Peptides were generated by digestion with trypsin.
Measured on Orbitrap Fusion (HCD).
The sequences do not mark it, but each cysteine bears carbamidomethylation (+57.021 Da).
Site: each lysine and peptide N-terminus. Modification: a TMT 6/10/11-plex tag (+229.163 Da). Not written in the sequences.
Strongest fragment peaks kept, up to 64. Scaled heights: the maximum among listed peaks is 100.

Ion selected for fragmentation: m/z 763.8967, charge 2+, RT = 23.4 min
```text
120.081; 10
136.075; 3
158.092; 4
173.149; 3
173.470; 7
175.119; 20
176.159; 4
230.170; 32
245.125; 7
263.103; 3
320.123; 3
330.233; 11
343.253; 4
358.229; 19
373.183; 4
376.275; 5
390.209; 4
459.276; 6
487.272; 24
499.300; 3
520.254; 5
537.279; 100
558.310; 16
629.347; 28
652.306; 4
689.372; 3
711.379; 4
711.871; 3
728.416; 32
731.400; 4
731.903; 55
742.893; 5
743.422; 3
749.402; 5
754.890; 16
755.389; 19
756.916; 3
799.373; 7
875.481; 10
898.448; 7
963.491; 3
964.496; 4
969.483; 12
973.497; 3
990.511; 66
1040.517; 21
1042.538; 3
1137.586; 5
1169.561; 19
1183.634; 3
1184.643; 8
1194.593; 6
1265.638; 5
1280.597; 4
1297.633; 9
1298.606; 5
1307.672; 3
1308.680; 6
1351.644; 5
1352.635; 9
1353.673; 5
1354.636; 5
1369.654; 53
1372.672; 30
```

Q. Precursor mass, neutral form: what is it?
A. 1525.779 Da, found by subtracting 1.00728 from the m/z and multiplying the difference by 2.

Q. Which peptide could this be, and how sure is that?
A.
1) QEAAVFDFGASR	high

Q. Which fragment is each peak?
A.
120.081 imm F
158.092 y1-NH3
175.119 y1
230.170 intact tag
245.125 y2-NH3
263.103 int. FD
320.123 int. DFG
330.233 a1
358.229 b1
373.183 y4-NH3
390.209 y4
459.276 a2
487.272 b2
520.254 y5-NH3
537.279 y5
558.310 b3
629.347 b4
652.306 y6
728.416 b5
754.890 p-H2O++
755.389 p-H2O++ isotope
799.373 y7
875.481 b6
898.448 y8
969.483 y9
990.511 b7
1040.517 y10
1137.586 b8
1169.561 y11
1194.593 b9
1265.638 b10

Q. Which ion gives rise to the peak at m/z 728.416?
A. The peak at m/z 728.416 is b5: the first 5 residues (QEAAV), charge 1+.

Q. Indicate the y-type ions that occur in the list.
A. y1, y4, y5, y6, y7, y8, y9, y10 and y11.

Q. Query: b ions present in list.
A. b1, b2, b3, b4, b5, b6, b7, b8, b9 and b10.

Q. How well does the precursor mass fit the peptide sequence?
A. Taking 763.8937 as the calculated m/z, the error equals +4.0 ppm.